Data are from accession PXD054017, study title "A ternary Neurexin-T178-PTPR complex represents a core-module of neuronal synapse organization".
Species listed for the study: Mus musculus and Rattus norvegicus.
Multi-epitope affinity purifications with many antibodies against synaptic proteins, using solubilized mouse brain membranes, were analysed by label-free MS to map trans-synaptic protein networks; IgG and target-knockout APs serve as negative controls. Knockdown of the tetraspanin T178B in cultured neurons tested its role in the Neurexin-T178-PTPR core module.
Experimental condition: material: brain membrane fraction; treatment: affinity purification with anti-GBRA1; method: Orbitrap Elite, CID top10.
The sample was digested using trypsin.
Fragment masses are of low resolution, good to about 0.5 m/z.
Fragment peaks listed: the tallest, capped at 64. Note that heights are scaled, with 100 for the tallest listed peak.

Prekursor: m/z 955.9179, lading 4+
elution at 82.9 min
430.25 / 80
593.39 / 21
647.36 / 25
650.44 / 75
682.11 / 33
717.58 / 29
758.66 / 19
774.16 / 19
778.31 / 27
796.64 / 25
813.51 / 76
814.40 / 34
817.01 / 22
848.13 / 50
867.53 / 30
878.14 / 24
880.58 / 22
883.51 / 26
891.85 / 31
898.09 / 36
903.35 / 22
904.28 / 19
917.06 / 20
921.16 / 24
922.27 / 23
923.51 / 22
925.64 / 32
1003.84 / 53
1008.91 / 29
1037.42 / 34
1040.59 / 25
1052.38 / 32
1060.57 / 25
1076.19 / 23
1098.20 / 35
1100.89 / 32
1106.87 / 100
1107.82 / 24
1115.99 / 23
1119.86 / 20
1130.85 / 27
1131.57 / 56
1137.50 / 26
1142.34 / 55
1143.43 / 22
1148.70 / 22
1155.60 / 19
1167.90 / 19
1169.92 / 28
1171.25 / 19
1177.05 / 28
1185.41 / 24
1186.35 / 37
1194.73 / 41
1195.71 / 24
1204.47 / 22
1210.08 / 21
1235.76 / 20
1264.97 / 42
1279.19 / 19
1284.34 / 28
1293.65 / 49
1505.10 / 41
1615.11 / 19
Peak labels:
430.25  y(4)
593.39  y(5)
647.36  b(12)++
650.44  y(6)
758.66  y(13)++
778.31  b(7)
813.51  y(7)
814.40  y(7) isotope
1040.59  y(9)
1060.57  b(20)++
1106.87  y(19)++
1137.50  b(10)
1142.34  y(20)++
1155.60  y(10)
1264.97  y(23)++
1284.34  b(24)++
1293.65  b(12)
1505.10  b(28)++
1615.11  b(30)++
Call: FVEDSAES(fo)EDGVSASAFDFTVSNFVDNLYGYPEGK [15%]; or (fo)-FVEDSAESEDGVSASAFDFTVSNFVDNLYGYPEGK [10%]; or FVEDS(fo)AESEDGVSASAFDFTVSNFVDNLYGYPEGK [5%]; or something unlisted [70%]
The fragments leave the site open.
Neutral mass: 3819.642 Da